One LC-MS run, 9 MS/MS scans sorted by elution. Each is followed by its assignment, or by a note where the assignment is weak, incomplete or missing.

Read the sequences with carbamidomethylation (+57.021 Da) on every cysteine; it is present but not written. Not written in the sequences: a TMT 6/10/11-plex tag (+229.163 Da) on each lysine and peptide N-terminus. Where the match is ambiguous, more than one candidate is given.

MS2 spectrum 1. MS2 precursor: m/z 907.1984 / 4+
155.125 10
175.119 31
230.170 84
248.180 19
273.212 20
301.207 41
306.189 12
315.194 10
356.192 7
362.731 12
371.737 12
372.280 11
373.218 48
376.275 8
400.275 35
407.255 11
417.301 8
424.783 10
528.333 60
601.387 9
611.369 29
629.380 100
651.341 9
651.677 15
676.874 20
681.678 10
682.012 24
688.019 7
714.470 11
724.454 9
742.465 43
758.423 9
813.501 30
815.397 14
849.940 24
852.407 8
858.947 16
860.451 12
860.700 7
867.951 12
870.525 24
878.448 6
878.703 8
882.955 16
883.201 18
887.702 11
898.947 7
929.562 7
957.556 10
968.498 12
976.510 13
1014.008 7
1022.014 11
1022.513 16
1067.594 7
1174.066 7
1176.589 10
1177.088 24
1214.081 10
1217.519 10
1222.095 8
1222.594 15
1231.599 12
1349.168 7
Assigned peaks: y1 +R at 175.119, y3 +PT at 373.218, b1 +A at 301.207, b2 +V at 400.275, b3 +Q at 528.333, b4 +T at 629.380, b5 +L at 742.465, b6 +A at 813.501, b7 +G at 870.525, b8 +S at 957.556, y3-NH3 at 356.192, y11-H3PO4 at 1217.519, y16-H3PO4²⁺ at 1022.014, y20-H3PO4²⁺ at 1222.095, b4-H2O at 611.369, b5-H2O at 724.454, b9-H2O at 1067.594, a1 at 273.212, a2 at 372.280, a4 at 601.387, a5 at 714.470, a8 at 929.562, int PTSDK at 758.423, whole tag at 230.170, y16-H3PO4²⁺ iso1 at 1022.513, y20-H3PO4²⁺ iso1 at 1222.594
Best hit: AVQTLAGSQPTSDKPSQRPSESTNCS[Phospho]PTR, probability 55%; alternatively AVQTLAGSQPTSDKPSQRPSES[Phospho]TNCSPTR, probability 15%; alternatively AVQTLAGSQPTSDKPSQRPSEST[Phospho]NCSPTR, probability 10%; alternatively AVQTLAGSQPTSDKPSQRPS[Phospho]ESTNCSPTR, probability 5%; alternatively none of these, probability 15%
The doubt is over which residue is modified.

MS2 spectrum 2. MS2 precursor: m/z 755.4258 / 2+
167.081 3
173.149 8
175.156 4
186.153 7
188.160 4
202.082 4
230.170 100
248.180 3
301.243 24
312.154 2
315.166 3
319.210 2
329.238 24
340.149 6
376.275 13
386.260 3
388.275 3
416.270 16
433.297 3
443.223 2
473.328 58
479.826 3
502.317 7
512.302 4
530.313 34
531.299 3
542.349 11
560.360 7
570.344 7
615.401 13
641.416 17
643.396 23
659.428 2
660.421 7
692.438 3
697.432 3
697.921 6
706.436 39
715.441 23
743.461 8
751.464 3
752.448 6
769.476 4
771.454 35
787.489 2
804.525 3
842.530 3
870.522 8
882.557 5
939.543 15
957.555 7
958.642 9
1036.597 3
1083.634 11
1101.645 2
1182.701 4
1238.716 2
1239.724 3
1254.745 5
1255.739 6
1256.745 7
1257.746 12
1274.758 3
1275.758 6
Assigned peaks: y1 +K at 376.275, y2 +P at 473.328, b1 +V at 329.238, b2 +S at 416.270, b3 +N at 530.313, b4 +L at 643.396, b5 +Q at 771.454, b6 +V at 870.522, y3-H3PO4 at 542.349, y4-H3PO4 at 641.416, y5-H3PO4 at 769.476, y6-H3PO4 at 882.557, y8-H3PO4 at 1083.634, b3-H2O at 512.302, b7-H3PO4 at 939.543, b8-H3PO4 at 1036.597, a1 at 301.243, a2 at 388.275, a3 at 502.317, a4 at 615.401, a5 at 743.461, a6 at 842.530, parent-H3PO4²⁺ at 706.436, int SN at 202.082, int SNL at 315.166, int SNLQ at 443.223, whole tag at 230.170
Best hit: VSNLQVS[Phospho]PK, probability 99%
Theoretical neutral mass: 1508.8369 Da

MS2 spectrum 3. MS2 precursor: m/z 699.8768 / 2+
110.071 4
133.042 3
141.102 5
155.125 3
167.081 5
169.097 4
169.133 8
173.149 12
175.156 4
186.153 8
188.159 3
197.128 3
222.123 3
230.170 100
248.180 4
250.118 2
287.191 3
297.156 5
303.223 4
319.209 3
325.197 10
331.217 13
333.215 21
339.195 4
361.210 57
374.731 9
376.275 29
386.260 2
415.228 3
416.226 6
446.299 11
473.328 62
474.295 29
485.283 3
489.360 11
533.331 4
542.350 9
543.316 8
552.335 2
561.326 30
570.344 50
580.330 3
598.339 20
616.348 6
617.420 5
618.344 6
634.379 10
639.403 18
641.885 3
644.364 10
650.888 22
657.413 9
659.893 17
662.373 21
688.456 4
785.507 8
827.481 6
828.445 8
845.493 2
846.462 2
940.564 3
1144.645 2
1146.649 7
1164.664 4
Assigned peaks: y1 +K at 376.275, y2 +P at 473.328, b1 +M at 361.210, b2 +I at 474.295, b3 +S at 561.326, b4 +T at 662.373, y3-H3PO4 at 542.350, y4-H3PO4 at 639.403, y6-H3PO4 at 827.481, y7-H3PO4 at 940.564, b3-H2O at 543.316, b4-H2O at 644.364, b6-H3PO4 at 828.445, a1 at 333.215, a2 at 446.299, a3 at 533.331, a4 at 634.379, parent-H3PO4²⁺ at 650.888, whole tag at 230.170
Best hit: MISTPS[Phospho]PK, probability 95%
Theoretical neutral mass: 1397.7395 Da

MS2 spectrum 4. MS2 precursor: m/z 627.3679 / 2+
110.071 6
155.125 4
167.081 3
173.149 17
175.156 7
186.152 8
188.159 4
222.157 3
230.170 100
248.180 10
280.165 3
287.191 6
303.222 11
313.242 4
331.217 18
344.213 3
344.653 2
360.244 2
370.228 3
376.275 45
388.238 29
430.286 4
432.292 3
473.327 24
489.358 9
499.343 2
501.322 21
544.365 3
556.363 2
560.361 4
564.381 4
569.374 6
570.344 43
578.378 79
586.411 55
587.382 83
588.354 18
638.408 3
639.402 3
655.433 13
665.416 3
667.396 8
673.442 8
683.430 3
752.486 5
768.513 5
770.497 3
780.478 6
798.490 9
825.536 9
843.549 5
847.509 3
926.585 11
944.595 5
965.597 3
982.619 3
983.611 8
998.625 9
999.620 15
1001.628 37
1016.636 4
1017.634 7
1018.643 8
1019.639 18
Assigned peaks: y1 +K at 376.275, y2 +L at 489.358, y3 +P at 586.411, b1 +T at 331.217, b2 +G at 388.238, b3 +L at 501.322, y4-H3PO4 at 655.433, y5-H3PO4 at 768.513, y6-H3PO4 at 825.536, b2-H2O at 370.228, b4-H3PO4 at 570.344, b5-H3PO4 at 667.396, b6-H3PO4 at 780.478, a1 at 303.222, a2 at 360.244, a3 at 473.327, parent-H3PO4²⁺ at 578.378, whole tag at 230.170
Best hit: TGLS[Phospho]PLK, probability 99%
Theoretical neutral mass: 1252.7198 Da

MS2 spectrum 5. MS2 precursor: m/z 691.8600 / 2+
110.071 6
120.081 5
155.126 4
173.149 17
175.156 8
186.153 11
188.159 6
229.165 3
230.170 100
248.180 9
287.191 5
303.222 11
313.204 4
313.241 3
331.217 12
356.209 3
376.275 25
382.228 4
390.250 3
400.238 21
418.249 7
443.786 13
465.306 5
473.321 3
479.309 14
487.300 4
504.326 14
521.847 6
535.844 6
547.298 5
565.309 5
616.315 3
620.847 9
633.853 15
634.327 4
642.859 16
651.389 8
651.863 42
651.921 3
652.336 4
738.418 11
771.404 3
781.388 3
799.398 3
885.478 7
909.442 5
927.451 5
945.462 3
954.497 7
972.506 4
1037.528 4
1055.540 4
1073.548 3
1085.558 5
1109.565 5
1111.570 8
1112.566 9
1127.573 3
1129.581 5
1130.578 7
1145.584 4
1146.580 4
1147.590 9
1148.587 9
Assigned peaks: y1 +K at 376.275, b1 +T at 331.217, b2 +S at 418.249, b2-H2O at 400.238, a1 at 303.222, a2 at 390.250, imm(F) at 120.081, whole tag at 230.170
Best hit: TSFS[Phospho]FQK, probability 95%
Theoretical neutral mass: 1381.7049 Da

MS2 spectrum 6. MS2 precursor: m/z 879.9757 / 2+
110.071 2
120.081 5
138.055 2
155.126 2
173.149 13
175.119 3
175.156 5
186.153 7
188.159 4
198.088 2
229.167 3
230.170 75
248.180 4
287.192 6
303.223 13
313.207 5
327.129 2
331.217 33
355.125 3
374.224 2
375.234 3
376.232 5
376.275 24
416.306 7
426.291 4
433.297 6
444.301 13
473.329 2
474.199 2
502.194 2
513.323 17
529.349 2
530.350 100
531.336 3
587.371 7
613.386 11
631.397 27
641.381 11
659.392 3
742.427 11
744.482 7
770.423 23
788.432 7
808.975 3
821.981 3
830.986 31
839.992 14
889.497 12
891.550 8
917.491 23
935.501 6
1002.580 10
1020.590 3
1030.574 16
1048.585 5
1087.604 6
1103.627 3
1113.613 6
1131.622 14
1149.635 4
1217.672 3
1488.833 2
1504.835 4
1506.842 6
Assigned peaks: y1 +K at 376.275, y2 +G at 433.297, y3 +P at 530.350, y4 +T at 631.397, y5 +L at 744.482, y6 +F at 891.550, y7 +E at 1020.590, b1 +T at 331.217, b2 +I at 444.301, y4-H2O at 613.386, y7-H2O at 1002.580, y9-H3PO4 at 1217.672, b2-H2O at 426.291, b3-H3PO4 at 513.323, b4-H3PO4 at 641.381, b5-H3PO4 at 770.423, b6-H3PO4 at 917.491, b7-H3PO4 at 1030.574, b8-H3PO4 at 1131.622, a1 at 303.223, a2 at 416.306, parent-H3PO4²⁺ at 830.986, imm(F) at 120.081, whole tag at 230.170
Best hit: TIS[Phospho]QEFLTPGK, probability 99%
Theoretical neutral mass: 1757.9370 Da

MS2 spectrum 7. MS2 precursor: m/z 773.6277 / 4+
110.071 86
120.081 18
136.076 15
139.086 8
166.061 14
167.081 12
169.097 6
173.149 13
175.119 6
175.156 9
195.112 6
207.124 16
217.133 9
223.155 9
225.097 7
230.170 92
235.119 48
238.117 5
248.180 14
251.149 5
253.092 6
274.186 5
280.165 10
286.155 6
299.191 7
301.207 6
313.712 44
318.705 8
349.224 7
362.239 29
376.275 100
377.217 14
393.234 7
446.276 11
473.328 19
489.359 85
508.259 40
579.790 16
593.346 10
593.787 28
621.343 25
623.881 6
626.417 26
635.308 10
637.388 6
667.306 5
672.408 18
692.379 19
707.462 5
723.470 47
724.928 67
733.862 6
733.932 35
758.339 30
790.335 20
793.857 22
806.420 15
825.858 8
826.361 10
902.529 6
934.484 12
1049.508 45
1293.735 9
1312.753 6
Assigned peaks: y1 +K at 376.275, y2 +I at 489.359, y3 +H at 626.417, y3²⁺ at 313.712, y4 +P at 723.470, y4²⁺ at 362.239, b1 +Y at 393.234, b2 +D at 508.259, b3 +L at 621.343, b4 +A at 692.379, b5 +N at 806.420, b6 +Q at 934.484, b7 +D at 1049.508, b8²⁺ +H at 593.787, b9²⁺ +M[Oxidation] at 667.306, b11²⁺ +MD at 790.335, b12²⁺ +A at 825.858, y9-H3PO4²⁺ at 623.881, y10-H3PO4²⁺ at 672.408, a3 at 593.346, int AP at 169.097, int PP at 195.112, int PH-CO at 207.124, int HI-CO at 223.155, int DH-CO at 225.097, int PH at 235.119, int HI at 251.149, int DH at 253.092, imm(H) at 110.071, imm(F) at 120.081, imm(Y) at 136.076, whole tag at 230.170, b12²⁺ iso1 at 826.361
Best hit: YDLANQDHM[Oxidation]MDAPPLS[Phospho]PFPHIK, probability 85%; alternatively YDLANQDHMM[Oxidation]DAPPLS[Phospho]PFPHIK, probability 10%
The doubt is over which residue is modified.
Theoretical neutral mass: 3090.4750 Da

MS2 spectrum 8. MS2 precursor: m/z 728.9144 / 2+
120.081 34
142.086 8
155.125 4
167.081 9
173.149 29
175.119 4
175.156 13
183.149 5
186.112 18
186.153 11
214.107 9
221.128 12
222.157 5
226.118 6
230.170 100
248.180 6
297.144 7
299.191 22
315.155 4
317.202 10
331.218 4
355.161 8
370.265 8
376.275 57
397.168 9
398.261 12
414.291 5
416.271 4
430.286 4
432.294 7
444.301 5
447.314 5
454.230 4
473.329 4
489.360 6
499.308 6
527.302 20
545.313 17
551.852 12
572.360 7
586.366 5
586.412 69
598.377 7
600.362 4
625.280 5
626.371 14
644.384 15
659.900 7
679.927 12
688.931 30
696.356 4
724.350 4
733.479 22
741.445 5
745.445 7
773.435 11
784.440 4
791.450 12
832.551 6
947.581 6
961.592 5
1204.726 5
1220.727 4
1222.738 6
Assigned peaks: y1 +K at 376.275, y2 +L at 489.360, y3 +P at 586.412, y4 +F at 733.479, y5 +V at 832.551, y6 +E at 961.592, b1 +S[Phospho] at 397.168, b3 +VE at 625.280, b4 +V at 724.350, b2-H3PO4 at 398.261, b3-H3PO4 at 527.302, b4-H3PO4 at 626.371, b5-H3PO4 at 773.435, a4 at 696.356, parent-H3PO4²⁺ at 679.927, imm(F) at 120.081, whole tag at 230.170
Best hit: S[Phospho]VEVFPLK, probability 99%
Theoretical neutral mass: 1455.8144 Da

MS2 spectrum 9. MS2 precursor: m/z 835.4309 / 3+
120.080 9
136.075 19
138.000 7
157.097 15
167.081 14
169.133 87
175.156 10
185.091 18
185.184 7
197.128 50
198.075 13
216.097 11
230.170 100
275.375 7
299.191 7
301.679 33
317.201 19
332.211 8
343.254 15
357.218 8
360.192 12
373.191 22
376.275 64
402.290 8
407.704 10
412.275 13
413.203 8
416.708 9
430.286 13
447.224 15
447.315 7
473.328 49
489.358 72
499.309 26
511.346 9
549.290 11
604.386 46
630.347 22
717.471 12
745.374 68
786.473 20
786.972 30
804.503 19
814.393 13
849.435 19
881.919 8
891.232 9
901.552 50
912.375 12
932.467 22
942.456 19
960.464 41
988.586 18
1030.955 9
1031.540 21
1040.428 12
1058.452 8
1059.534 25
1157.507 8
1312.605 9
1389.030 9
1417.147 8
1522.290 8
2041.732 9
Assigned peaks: y1 +K at 376.275, y2 +L at 489.358, y3 +D at 604.386, y4 +I at 717.471, y5 +S at 804.503, y6 +P at 901.552, y7 +S at 988.586, b1 +S at 317.201, b2 +L at 430.286, b7 at 1058.452, b8 +V at 1157.507, b2-H2O at 412.275, b3-H3PO4 at 499.309, b4-H3PO4 at 630.347, b5-H3PO4 at 745.374, b6-H2O at 912.375, b7-H3PO4 at 960.464, b7-H2O at 1040.428, b8-H3PO4 at 1059.534, a2 at 402.290, int SP-CO at 157.097, int SP-H2O at 167.081, int VP-CO at 169.133, int SP at 185.091, int VP at 197.128, int SQ at 216.097, int PVY at 360.192, int PSID at 413.203, int PVYS at 447.224, imm(Y) at 136.075, whole tag at 230.170
Best hit: SLS[Phospho]MDSQVPVYSPSIDLK, probability 98%
Theoretical neutral mass: 2503.2687 Da

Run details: Sample from Homo sapiens. Sample details: strain: HuCCT1; material: biliary tract cancer cells; extract: IMAC phosphopeptide enrichment. The enzyme used for digestion was trypsin. Mass spectrometer: Q Exactive.